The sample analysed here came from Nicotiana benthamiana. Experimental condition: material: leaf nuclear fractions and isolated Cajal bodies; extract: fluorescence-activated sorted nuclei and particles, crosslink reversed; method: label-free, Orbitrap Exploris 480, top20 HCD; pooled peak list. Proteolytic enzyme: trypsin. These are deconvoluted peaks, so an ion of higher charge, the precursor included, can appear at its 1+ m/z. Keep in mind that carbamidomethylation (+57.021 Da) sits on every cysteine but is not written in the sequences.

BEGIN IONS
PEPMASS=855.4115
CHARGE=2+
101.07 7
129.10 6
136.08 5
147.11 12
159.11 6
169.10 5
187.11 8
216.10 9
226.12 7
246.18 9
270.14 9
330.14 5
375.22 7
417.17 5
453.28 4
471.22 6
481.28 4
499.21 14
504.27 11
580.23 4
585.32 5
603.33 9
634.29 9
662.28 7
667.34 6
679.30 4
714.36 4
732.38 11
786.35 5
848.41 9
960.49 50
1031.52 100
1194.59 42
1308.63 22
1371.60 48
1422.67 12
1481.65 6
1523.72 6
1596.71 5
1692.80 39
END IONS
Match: LPQPGDCDLYYVNR (about even, 45%) or other (about even, 55%)
Interpreted peaks: 714.36: y5; 1371.60: y11; 1596.71: y13; 1481.65: y12-H2O; 101.07: immonium Q; 136.08: immonium Y